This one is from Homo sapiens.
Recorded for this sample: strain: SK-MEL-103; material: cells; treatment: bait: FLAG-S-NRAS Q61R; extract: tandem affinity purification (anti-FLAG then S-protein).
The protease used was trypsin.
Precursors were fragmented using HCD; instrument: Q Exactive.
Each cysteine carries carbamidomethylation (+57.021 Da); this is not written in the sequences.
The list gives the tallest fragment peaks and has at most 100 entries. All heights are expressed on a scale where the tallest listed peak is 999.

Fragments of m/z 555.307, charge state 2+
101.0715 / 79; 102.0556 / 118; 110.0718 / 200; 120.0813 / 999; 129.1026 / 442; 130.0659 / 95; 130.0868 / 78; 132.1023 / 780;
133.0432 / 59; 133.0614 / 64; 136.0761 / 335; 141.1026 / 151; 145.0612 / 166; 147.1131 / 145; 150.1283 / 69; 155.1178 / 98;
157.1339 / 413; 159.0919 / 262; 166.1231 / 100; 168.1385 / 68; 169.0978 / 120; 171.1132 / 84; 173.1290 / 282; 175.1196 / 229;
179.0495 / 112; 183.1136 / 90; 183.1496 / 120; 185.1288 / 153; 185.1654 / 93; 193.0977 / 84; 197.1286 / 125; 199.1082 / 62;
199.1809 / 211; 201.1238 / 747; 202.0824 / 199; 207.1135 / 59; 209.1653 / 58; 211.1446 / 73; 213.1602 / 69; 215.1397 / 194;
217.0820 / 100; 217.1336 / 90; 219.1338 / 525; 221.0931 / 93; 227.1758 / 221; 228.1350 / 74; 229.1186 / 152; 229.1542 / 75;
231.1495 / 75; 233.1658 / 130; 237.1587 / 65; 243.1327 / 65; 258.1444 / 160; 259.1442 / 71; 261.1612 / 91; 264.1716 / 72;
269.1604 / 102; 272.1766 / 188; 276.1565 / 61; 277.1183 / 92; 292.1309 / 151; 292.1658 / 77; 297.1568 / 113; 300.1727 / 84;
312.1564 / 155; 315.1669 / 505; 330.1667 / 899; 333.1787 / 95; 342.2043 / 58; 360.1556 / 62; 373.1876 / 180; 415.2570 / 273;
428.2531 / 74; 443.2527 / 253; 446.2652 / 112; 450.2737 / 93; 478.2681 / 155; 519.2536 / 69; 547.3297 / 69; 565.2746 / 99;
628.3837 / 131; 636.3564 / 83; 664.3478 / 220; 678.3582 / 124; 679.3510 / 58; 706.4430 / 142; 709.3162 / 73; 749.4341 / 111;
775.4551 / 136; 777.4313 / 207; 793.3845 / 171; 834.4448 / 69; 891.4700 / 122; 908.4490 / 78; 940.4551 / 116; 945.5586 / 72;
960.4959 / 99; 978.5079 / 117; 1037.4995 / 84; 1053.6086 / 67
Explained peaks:
132.1023,y1
136.0761,imm Y
159.0919,imm W
201.1238,y2-18
202.0824,int. GGS
219.1338,y2
228.1350,int. IGG
258.1444,y3-18
264.1716,a2
276.1565,y3
292.1658,b2
315.1669,y4-18
333.1787,y4
373.1876,int. SVW
428.2531,y5-18
446.2652,y5
450.2737,a4
478.2681,b4
636.3564,a5
664.3478,b5
749.4341,a6
777.4313,b6
834.4448,b7
891.4700,b8
960.4959,b9-18
978.5079,b9
Sequence: KYSVWIGGSI
Confidence: secure
PTMs: none; Elemental formula: C53H80N12O14; Calculated monoisotopic mass: 1108.5917 Da; Bond coverage: 7 of 9; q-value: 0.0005; Neutral mass: 1108.599 Da